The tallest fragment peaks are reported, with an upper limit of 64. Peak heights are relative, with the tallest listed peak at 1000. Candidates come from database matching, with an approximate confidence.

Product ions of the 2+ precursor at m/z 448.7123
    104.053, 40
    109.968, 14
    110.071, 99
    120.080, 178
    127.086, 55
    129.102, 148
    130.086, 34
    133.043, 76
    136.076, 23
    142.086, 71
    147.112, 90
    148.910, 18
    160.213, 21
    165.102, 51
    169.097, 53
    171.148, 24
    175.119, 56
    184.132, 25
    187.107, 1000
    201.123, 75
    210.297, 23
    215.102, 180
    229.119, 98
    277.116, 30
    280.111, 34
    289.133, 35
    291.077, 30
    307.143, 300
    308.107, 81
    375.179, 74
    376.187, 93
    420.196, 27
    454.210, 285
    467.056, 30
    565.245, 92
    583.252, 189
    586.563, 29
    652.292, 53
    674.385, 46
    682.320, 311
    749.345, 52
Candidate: DVVEFC[Carbamidomethyl]K (0.98)
Modified residues: carbamidomethylation on C6; Theoretical neutral mass: 895.4110 Da; Bonds covered: 5 of 6; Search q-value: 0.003; Neutral mass: 895.410 Da; Residues whose order the peaks leave open: D1-V2
Annotation: 120.08 (imm(F)), 129.10 (y(1)-18), 130.09 (y(1)-17), 133.04 (imm(C(cam))), 147.11 (y(1)), 187.11 (a(2)), 201.12 (internal VE-28), 215.10 (b(2)), 229.12 (internal VE), 277.12 (internal EF), 280.11 (internal FC[Carbamidomethyl]-28), 289.13 (y(2)-18), 307.14 (y(2)), 308.11 (internal FC[Carbamidomethyl]), 376.19 (internal VEF), 454.21 (y(3)), 565.25 (y(4)-18), 583.25 (y(4)), 682.32 (y(5))

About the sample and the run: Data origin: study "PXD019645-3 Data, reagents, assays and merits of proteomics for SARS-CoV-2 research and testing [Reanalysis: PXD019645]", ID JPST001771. Experimental condition: material: cells. Enzyme used for proteolysis: trypsin. Mass spectrometer used: Orbitrap Fusion Lumos.